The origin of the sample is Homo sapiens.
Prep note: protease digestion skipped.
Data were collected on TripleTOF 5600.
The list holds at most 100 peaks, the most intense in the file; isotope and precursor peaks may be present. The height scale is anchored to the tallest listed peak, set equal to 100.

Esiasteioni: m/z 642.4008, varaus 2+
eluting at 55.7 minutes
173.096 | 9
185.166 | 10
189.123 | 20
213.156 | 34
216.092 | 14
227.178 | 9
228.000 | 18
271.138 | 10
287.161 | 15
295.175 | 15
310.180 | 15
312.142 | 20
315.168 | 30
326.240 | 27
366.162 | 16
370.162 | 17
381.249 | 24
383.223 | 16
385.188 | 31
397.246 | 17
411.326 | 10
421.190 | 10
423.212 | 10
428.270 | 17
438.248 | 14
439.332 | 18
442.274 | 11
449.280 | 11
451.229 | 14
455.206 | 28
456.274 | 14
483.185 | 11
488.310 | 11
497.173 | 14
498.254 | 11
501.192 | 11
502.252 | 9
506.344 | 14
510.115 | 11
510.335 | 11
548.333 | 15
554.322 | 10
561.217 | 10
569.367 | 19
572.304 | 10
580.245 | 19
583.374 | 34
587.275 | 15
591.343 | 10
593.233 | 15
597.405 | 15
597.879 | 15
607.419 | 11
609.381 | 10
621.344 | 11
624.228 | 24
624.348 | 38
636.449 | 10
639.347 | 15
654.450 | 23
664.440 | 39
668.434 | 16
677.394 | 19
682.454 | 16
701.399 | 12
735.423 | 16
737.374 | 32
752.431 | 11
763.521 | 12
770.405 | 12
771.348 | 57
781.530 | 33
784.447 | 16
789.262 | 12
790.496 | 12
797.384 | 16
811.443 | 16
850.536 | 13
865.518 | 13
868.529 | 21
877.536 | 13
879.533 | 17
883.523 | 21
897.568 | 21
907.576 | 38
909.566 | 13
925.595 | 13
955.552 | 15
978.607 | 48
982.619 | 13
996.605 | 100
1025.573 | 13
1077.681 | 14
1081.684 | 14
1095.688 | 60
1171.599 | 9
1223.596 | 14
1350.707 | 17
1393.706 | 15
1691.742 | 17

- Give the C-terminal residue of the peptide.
  Alanine, written A.

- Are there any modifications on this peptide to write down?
  None.

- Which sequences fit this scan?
  #1 LVLLGSVVSGAVVA [firm, 99%]

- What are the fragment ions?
  189.123 (y2 +VA), 701.399 (y8), 213.156 (b2 +LV), 326.240 (b3 +L), 439.332 (b4 +L), 583.374 (b6 +GS), 682.454 (b7 +V), 781.530 (b8 +V), 868.529 (b9 +S), 925.595 (b10 +G), 996.605 (b11 +A), 1095.688 (b12 +V), 664.440 (b7-H2O), 763.521 (b8-H2O), 850.536 (b9-H2O), 907.576 (b10-H2O), 978.607 (b11-H2O), 1077.681 (b12-H2O), 185.166 (a2), 411.326 (a4), 654.450 (a7), 897.568 (a10), 315.168 (int(VSGA))

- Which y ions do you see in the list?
  y2 and y8.

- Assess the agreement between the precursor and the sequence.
  +0.8 ppm, based on a calculated m/z of 642.4003.

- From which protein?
  HLA class I histocompatibility antigen, alpha chain E (HLA-E, P13747), residues 312 to 325.

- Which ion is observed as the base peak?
  What appears at m/z 996.605 is b11, namely the first 11 residues (LVLLGSVVSGA), charge 1+.